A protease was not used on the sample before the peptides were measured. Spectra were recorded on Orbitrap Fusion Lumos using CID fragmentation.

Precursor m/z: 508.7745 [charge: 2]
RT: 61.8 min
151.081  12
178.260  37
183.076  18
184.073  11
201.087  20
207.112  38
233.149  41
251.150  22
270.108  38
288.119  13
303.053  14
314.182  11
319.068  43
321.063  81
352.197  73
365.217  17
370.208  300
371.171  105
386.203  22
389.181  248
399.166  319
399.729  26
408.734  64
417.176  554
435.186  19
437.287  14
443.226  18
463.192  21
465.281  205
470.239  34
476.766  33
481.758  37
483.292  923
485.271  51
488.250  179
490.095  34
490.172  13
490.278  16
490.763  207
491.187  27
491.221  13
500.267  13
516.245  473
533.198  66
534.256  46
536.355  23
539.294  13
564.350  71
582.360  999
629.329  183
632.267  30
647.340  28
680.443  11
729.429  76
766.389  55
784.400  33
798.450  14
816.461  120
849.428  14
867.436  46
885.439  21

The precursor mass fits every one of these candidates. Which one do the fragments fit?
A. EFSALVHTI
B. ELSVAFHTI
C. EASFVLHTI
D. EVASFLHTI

Final answer: C, EASFVLHTI. The b and y ion matches total 8 for A, 7 for B, 16 for C and 8 for D.

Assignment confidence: near certain
Peak annotations: 183.076 b_2-H2O, 201.087 b_2, 233.149 y_2, 251.150 internal-LH, 270.108 b_3-H2O, 288.119 b_3, 352.197 y_3-H2O, 365.217 y_6^2, 370.208 y_3, 399.729 y_7-H2O^2, 408.734 y_7^2, 417.176 b_4-H2O, 435.186 b_4, 443.226 b_8^2, 465.281 y_4-H2O, 483.292 y_4, 516.245 b_5-H2O, 534.256 b_5, 564.350 y_5-H2O, 582.360 y_5, 629.329 b_6-H2O, 647.340 b_6, 729.429 y_6, 766.389 b_7-H2O, 784.400 b_7, 798.450 y_7-H2O, 816.461 y_7, 867.436 b_8-H2O, 885.439 b_8